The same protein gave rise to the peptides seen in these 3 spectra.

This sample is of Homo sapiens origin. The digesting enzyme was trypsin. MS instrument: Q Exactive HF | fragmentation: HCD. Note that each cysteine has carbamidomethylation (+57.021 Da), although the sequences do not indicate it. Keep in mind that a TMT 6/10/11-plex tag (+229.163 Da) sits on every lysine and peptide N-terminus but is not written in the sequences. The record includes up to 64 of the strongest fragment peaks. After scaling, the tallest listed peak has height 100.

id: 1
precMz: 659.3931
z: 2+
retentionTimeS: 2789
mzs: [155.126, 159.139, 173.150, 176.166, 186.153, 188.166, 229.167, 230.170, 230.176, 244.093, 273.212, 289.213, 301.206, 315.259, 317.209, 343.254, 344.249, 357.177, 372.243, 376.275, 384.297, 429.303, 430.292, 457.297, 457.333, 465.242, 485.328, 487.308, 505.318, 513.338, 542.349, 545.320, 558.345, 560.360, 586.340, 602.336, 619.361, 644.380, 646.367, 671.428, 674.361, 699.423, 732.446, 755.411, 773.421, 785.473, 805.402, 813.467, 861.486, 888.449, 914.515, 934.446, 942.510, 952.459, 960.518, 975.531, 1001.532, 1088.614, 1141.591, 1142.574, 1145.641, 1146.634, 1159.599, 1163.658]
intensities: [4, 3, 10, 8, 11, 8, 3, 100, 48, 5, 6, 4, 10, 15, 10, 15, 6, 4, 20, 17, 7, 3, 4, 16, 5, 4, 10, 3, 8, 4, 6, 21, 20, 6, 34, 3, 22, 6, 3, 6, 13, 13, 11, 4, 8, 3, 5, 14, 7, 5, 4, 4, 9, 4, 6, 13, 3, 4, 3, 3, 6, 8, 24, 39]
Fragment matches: 376.28 y1+, 505.32 y2+, 619.36 y3+, 732.45 y4+, 861.49 y5+, 975.53 y6+, 343.25 b1+, 457.30 b2+, 586.34 b3+, 699.42 b4+, 813.47 b5+, 942.51 b6+, 487.31 y2-H2O+, 602.34 y3-NH3+, 315.26 a1+, 429.30 a2+, 558.35 a3+, 671.43 a4+, 785.47 a5+, 914.52 a6+, 357.18 int. NEI, 230.17 cleaved tag
Matches:
1) LNEINEK - 0.99

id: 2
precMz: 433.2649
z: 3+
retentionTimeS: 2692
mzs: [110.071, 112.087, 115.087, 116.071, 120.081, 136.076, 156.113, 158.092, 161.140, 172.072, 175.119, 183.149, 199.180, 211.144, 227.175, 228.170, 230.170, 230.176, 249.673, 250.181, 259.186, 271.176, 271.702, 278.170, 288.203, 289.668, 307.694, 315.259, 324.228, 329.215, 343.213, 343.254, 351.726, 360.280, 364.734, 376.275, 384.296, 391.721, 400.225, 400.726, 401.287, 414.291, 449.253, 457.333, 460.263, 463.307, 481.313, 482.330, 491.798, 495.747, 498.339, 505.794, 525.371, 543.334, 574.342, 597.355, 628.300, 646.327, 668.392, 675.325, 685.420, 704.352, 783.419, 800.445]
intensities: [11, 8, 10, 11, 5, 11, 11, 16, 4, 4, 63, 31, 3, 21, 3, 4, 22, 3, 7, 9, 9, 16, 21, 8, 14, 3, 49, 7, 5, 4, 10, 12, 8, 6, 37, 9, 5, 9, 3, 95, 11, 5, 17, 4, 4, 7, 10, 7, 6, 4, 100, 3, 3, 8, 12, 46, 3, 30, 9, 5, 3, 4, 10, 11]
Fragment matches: 175.12 y1+, 288.20 y2+, 401.29 y3+, 498.34 y4+, 249.67 y4++, 343.25 b1+, 250.18 b2++, 307.69 b3++, 685.42 b4+, 343.21 b4++, 800.45 b5+, 400.73 b5++, 449.25 b6++, 505.79 b7++, 158.09 y1-NH3+, 271.18 y2-NH3+, 481.31 y4-NH3+, 482.33 b2-NH3+, 597.36 b3-NH3+, 668.39 b4-NH3+, 783.42 b5-NH3+, 391.72 b5-H2O++, 315.26 a1+, 183.15 int. PI-CO, 199.18 int. IL-CO, 211.14 int. PI, 227.18 int. IL, 324.23 int. PIL, 112.09 immonium R-NH3, 230.17 cleaved tag
Matches:
1) LRDADPILR - 0.99

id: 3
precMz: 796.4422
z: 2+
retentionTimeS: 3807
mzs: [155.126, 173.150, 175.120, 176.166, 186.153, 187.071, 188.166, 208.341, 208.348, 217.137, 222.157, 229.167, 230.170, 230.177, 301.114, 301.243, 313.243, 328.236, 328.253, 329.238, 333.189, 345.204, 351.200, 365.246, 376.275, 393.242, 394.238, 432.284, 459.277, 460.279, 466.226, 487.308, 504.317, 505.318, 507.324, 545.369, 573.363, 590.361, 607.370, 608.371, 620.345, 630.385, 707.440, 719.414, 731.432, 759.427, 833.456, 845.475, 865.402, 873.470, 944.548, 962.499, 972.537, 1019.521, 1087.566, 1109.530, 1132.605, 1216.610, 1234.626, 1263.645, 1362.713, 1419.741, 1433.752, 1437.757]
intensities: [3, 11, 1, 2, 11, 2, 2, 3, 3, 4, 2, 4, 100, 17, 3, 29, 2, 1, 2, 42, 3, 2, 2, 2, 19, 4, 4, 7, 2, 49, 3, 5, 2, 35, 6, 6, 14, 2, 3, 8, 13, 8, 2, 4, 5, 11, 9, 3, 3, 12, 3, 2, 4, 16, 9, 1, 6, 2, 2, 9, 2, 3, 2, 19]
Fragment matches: 376.28 y1+, 505.32 y2+, 620.35 y3+, 719.41 y4+, 833.46 y5+, 962.50 y6+, 1019.52 y7+, 1132.61 y8+, 1263.65 y9+, 329.24 b1+, 460.28 b2+, 573.36 b3+, 630.39 b4+, 759.43 b5+, 873.47 b6+, 972.54 b7+, 1087.57 b8+, 1216.61 b9+, 487.31 y2-H2O+, 301.24 a1+, 432.28 a2+, 545.37 a3+, 731.43 a5+, 845.48 a6+, 944.55 a7+, 187.07 int. GE, 301.11 int. GEN, 230.17 cleaved tag
Matches:
1) VMIGENVDEK - 0.99

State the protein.
Carbamoyl-phosphate synthase [ammonia], mitochondrial (CPS1, P31327).

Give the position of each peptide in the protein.
LNEINEK (554-560), VMIGENVDEK (1282-1291), LRDADPILR (1318-1326).

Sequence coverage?
They cover 2% of the protein, 26 of its 1500 residues.